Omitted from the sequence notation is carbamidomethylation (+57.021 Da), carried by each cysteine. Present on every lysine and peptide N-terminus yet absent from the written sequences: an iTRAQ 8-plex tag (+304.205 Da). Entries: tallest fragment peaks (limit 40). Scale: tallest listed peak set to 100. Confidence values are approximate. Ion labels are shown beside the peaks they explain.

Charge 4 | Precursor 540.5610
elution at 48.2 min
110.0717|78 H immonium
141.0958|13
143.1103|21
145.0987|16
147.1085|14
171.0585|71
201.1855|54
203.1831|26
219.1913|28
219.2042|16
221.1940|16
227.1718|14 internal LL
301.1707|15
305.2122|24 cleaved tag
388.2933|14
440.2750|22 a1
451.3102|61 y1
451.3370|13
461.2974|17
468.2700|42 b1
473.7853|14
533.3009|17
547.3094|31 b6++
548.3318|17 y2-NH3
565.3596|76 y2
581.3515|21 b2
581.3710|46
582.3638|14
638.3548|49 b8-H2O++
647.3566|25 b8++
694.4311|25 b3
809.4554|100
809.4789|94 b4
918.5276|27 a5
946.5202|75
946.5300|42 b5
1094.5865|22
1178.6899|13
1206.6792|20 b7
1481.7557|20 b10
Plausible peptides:
1. YLLDHFLSMGINK | 0.90
Modified residues: only the fixed ones; Molecular formula: C86[13C]14H159N23[15N]2O25S; Bonds covered: 11 of 12; Taxon: Mus musculus; Precursor neutral mass: 2158.215 Da

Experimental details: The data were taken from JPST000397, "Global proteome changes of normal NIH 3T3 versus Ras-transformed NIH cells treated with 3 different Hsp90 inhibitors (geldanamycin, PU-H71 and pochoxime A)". Derived from Mus musculus. Proteins were subjected to digestion with trypsin. Spectrometer: TripleTOF 5600.